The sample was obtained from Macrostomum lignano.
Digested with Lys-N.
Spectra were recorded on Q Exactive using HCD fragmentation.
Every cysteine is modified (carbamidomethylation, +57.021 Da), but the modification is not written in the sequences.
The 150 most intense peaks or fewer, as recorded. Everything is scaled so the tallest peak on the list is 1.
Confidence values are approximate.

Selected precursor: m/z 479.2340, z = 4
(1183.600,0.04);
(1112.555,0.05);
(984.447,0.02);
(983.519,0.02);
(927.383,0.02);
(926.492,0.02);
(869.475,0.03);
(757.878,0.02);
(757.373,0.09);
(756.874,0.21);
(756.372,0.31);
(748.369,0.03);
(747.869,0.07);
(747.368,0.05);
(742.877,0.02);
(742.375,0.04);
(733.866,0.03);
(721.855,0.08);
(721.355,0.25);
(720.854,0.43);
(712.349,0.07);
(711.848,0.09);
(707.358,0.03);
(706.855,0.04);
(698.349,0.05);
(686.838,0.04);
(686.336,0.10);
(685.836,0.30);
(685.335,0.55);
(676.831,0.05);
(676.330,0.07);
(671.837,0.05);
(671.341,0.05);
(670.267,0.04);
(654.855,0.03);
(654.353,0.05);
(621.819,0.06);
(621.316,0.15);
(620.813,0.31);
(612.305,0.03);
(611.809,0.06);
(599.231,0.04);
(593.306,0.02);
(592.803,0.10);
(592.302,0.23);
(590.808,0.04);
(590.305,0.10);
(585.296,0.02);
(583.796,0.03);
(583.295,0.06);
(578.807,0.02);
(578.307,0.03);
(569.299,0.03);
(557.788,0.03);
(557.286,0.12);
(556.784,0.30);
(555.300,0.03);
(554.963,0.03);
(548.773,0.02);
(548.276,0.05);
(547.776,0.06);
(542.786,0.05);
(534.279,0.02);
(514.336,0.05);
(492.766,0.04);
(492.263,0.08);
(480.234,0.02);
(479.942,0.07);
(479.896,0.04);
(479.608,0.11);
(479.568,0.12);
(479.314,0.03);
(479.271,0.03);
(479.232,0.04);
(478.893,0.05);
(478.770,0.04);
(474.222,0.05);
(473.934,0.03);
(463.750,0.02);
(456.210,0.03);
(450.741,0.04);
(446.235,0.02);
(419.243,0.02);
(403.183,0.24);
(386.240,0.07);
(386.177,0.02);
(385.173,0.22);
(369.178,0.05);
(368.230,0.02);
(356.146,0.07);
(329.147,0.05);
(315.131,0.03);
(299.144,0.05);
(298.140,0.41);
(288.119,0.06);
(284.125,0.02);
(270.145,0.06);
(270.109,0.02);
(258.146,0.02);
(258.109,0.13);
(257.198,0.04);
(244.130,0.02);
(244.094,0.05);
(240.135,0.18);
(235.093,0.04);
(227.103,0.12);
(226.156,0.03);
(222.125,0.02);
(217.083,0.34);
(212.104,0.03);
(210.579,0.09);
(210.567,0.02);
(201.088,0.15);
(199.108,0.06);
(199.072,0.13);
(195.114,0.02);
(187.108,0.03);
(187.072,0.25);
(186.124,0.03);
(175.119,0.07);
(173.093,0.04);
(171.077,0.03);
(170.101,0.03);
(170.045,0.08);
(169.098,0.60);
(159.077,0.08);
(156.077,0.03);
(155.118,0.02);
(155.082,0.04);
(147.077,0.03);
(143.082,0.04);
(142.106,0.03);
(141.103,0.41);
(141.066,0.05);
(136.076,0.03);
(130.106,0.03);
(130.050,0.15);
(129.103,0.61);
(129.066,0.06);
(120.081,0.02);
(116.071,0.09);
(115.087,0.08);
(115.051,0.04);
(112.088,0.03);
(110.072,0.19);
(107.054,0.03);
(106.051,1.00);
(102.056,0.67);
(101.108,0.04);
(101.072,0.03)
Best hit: KKEKPEEGGEAGEAAPAES
How sure: 0.99
Modifications: none | Formula: C79H128N22O33 | Calculated mass: 1912.9014 Da | Precursor error: +2.9 ppm | Intensity explained: 80% | Bond coverage: 14 of 18 | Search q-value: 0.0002 | Precursor neutral mass: 1912.907 Da | Order not shown by the fragments: P5-E7, P16-A17
What each peak is: y1 106.051, immonium E 102.056, b2^2+ 129.103, int AP 169.098, b13^2+ 685.335, b14^2+ 720.854, int AP-CO 141.103, int PAE 298.140, y2-H2O 217.083, b15^2+ 756.372, b12^2+ 620.813, b10^2+ 556.784, b13^2+ isotope 685.836, int EG 187.072, b14^2+ isotope 721.355, y4 403.183, b11^2+ 592.302, y4-H2O 385.173, b15^2+ isotope 756.874, int AAP 240.135, b12^2+ isotope 621.316, int EA 201.088, int GEA 258.109, b10^2+ isotope 557.286, int PE 227.103, b11^2+ isotope 592.803, b13^2+ 2nd isotope 686.336, b14-H2O^2+ 711.848, b15^2+ 2nd isotope 757.373, b9^2+ 492.263, int AA-CO 115.087, int EG-CO 159.077, b14^2+ 2nd isotope 721.855, int PEE 356.146, b14-H2O^2+ isotope 712.349, b13-H2O^2+ 676.330, b15-H2O^2+ isotope 747.869, b3 386.240, y3-H2O 288.119, b10-H2O^2+ 547.776, int PE-CO 199.108, b12^2+ 2nd isotope 621.819, b12-H2O^2+ 611.809, int AG 129.066, b11-H2O^2+ 583.295, int EAAP 369.178, b4 514.336, int EGG 244.094, y5 474.222, b10-H2O^2+ isotope 548.276, b15-H2O^2+ 747.368, b10 1112.555, int PAE isotope 299.144, int AGEA 329.147, b13-H2O^2+ isotope 676.831, b9^2+ isotope 492.766, b2 257.198, int PEEGGE 599.231, int AA 143.082, prec^4+ 479.232, b13^2+ 3rd isotope 686.838, a1 101.108, int EA-CO 173.093, y2 235.093, int GG 115.051, b11 1183.600, b12-H2O^2+ isotope 612.305, int AG-CO 101.072, b15-H2O^2+ 2nd isotope 748.369, b7 869.475, int AP isotope 170.101, b11-H2O^2+ isotope 583.796, int KP 226.156, b10^2+ 2nd isotope 557.788, int AP-CO isotope 142.106, int GGEA 315.131, y1 isotope 107.054, y5-H2O 456.210, int KE 258.146, b9 983.519, y4-H2O isotope 386.177, b8^2+ 463.750, b11^2+ 2nd isotope 593.306, b8 926.492, b3-H2O 368.230, b15^2+ 3rd isotope 757.878, b10-H2O^2+ 2nd isotope 548.773